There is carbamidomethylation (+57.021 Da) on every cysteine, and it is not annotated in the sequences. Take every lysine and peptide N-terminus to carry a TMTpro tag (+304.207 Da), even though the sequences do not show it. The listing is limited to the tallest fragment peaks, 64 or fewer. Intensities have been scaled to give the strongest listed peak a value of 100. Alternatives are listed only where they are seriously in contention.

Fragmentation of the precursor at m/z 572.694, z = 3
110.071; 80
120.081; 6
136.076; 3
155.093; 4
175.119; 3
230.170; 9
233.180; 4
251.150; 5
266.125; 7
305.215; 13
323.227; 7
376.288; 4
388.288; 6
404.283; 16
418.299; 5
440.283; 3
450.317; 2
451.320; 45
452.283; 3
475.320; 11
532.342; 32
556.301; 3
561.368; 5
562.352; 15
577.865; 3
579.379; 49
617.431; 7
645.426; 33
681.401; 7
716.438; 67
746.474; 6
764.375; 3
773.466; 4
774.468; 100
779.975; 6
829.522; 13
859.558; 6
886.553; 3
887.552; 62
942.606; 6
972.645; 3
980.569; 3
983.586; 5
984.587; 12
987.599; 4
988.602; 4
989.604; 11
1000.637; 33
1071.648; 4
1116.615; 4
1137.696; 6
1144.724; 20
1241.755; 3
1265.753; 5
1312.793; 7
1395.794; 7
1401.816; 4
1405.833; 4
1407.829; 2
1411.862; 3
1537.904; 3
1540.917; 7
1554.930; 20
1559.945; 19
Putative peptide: VAGIELLHQK [high, 99%]
PTMs: only the fixed ones
Chemical formula: C66[13C]14H136N16[15N]4O20
Explained intensity: 75%
From protein: Claudin domain containing 1 (Cldnd1, G3V674)
Organism: Rattus norvegicus
Measured neutral mass: 1715.060 Da
Specificity: one end was not made by the enzyme
Annotated peaks:
- 451.320: y1
- 579.379: y2
- 716.438: y3
- 829.522: y4
- 942.606: y5
- 1071.648: y6
- 1241.755: y8
- 1312.793: y9
- 404.283: b1
- 475.320: b2
- 532.342: b3
- 645.426: b4
- 774.468: b5
- 887.552: b6
- 1000.637: b7
- 1137.696: b8
- 1265.753: b9
- 561.368: y2-H2O
- 562.352: y2-NH3
- 376.288: a1
- 617.431: a4
- 746.474: a5
- 859.558: a6
- 972.645: a7
- 251.150: internal-LH
- 266.125: internal-HQ
- 110.071: imm H
- 305.215: tag ion

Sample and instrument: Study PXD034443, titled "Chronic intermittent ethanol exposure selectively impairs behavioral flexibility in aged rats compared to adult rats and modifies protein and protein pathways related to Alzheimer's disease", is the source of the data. The sample was taken from Rattus norvegicus. Sample details: material: hippocampus; time: young adult (8 weeks old at start); tmt mix: ethanol gavage and water gavage rats; fraction: 12. The protease here was trypsin. Instrument of acquisition: Q Exactive HF.